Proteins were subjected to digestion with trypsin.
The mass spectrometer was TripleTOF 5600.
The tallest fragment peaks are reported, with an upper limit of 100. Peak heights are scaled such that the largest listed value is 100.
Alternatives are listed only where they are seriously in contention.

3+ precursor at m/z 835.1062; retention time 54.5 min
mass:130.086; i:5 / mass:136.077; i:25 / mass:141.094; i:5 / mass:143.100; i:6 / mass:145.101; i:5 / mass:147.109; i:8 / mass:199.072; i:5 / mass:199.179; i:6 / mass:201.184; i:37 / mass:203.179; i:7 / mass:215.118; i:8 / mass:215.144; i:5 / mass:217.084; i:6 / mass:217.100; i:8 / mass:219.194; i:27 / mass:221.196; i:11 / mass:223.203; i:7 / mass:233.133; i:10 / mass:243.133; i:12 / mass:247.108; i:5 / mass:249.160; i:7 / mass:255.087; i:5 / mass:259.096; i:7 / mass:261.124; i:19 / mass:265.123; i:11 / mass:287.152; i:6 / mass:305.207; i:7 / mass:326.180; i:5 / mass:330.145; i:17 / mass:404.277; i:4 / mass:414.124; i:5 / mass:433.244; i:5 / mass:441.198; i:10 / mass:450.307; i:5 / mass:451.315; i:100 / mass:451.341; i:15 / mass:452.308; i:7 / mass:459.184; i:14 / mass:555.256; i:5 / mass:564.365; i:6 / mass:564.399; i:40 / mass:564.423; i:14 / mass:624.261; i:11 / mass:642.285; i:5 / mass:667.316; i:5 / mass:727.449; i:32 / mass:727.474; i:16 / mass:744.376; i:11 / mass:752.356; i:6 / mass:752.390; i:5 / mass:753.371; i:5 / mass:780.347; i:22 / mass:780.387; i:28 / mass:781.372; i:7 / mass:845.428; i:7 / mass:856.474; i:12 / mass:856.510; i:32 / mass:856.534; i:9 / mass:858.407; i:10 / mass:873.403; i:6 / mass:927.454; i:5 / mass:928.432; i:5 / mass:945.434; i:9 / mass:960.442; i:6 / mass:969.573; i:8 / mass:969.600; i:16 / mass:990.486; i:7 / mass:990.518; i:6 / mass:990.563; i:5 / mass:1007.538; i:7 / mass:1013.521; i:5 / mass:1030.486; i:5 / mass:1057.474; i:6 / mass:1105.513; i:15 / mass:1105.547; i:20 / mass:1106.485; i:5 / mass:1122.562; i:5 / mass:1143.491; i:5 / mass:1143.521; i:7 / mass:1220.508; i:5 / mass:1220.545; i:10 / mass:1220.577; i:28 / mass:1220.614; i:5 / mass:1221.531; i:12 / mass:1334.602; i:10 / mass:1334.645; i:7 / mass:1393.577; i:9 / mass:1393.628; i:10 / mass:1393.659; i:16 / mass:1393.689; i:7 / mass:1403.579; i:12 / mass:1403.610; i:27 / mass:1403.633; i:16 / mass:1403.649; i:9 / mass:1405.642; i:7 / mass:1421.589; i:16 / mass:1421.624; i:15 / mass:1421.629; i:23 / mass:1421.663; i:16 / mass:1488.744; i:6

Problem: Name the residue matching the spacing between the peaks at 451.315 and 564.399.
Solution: Measured gap 113.084 versus residue mass 113.084: a match to leucine or isoleucine (L/I).

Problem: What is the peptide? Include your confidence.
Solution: [Acetyl]-AFSEFRPLDDNSLIEYIK[iTRAQ8plex] (high, 99%)

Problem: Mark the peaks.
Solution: 136.077 is Y immonium | 233.133 is a2 | 261.124 is b2 | 330.145 is b3-H2O | 441.198 is internal PLDD | 451.315 is y1 | 459.184 is b4-H2O | 564.399 is y2 | 624.261 is b5 | 727.474 is y3 | 856.510 is y4 | 969.600 is y5 | 990.518 is b8 | 1105.547 is b9 | 1220.545 is b10 | 1334.602 is b11 | 1403.633 is b12-H2O | 1421.629 is b12

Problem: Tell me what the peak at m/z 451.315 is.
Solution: The identity of the m/z 451.315 peak is y1: the last residue (K), charge 1+.

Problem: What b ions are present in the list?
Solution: b2, b5, b8, b9, b10, b11 and b12.

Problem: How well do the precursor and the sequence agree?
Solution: The m/z should be 835.1056 in theory, so the error is +0.7 ppm.